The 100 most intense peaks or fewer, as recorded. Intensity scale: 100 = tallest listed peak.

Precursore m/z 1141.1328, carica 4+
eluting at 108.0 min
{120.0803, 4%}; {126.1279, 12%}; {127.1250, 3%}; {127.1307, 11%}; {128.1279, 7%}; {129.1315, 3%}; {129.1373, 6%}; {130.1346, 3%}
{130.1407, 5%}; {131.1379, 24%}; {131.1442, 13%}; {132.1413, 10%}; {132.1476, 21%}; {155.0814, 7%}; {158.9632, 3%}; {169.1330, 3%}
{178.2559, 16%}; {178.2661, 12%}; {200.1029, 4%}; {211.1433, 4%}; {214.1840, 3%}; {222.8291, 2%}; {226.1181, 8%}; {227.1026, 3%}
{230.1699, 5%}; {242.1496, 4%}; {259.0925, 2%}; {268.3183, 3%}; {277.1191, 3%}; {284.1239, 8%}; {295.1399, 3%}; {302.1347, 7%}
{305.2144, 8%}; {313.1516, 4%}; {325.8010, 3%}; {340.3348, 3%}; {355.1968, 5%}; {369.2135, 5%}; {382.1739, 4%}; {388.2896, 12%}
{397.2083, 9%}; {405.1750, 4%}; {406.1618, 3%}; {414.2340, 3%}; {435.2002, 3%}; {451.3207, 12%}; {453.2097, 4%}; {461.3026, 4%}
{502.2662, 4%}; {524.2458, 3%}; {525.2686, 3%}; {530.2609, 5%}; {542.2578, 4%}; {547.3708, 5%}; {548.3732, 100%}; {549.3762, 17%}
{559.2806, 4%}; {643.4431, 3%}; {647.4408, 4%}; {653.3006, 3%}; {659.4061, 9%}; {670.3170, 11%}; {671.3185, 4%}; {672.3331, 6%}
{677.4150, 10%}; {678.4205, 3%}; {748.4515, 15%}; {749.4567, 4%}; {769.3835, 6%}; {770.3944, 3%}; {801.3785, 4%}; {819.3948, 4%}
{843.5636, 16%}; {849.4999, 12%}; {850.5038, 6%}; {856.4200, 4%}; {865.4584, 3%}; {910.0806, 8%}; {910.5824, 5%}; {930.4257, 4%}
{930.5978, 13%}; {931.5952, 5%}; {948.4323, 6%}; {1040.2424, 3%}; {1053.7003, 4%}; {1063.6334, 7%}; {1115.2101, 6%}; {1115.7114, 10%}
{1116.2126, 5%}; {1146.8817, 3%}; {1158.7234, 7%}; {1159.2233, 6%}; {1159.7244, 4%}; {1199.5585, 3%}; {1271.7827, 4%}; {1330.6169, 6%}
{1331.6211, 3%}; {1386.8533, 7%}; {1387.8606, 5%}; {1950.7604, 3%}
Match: EATLQFEEPEGVFPGASSAAQVSPVTIK[+304.2071]PLITLTAEPK[+304.2071]
Confidence: 90%
Not ruled out: none in contention
PTMs: a TMTpro tag on K28 and a TMTpro tag on K38
Chemical formula: C195[13C]14H336N44[15N]4O64
Precursor mass error: +3.4 ppm
Explained intensity: 74%
Cleavages seen: 14 of 37
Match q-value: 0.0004
Protein: Titin (Ttn, A2ASS6)
Position in protein: 3848-3885
Measured neutral mass: 4560.502 Da
Peak annotations:
imm. F 120.0803
reporter 126.1279
reporter 127.1250
reporter 127.1307
reporter 128.1279
reporter 129.1315
reporter 129.1373
reporter 130.1346
reporter 130.1407
reporter 131.1379
reporter 131.1442
reporter 132.1413
reporter 132.1476
int. PG 155.0814
int. AQ 200.1029
int. PL 211.1433
int. PGA 226.1181
int. EP 227.1026
int. LQ 242.1496
int. EE 259.0925
int. FE 277.1191
b3-H2O 284.1239
b3 302.1347
whole tag 305.2144
int. PGAS 313.1516
b4-H2O 397.2083
int. QFE 405.1750
int. FEE 406.1618
int. ATLQ 414.2340
y1 451.3207
b5-H2O 525.2686
int. PEGVF 530.2609
y2 548.3732
y2 iso1 549.3762
int. IK[+304.2071]P 643.4431
int. TIK[+304.2071] 647.4408
y3-H2O 659.4061
b6-H2O 672.3331
y3 677.4150
y3 iso1 678.4205
y4 748.4515
y4 iso1 749.4567
b7-H2O 801.3785
b7 819.3948
int. PVTIK[+304.2071] 843.5636
y5 849.4999
y5 iso1 850.5038
y11²⁺ 910.0806
y11²⁺ iso1 910.5824
b8-H2O 930.4257
b8 948.4323
y7 1063.6334
y15²⁺ 1115.2101
y15²⁺ iso1 1115.7114
y15²⁺ iso2 1116.2126
y16²⁺ 1158.7234
y16²⁺ iso1 1159.2233
y16²⁺ iso2 1159.7244
y9-H2O 1271.7827
b12 1330.6169
b12 iso1 1331.6211
y10 1386.8533
y10 iso1 1387.8606

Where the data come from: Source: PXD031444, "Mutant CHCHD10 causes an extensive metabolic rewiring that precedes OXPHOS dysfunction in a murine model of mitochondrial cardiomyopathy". Species: Mus musculus. Sample details: material: heart. Digestion protease: trypsin. These are HCD spectra acquired on Orbitrap Fusion Lumos.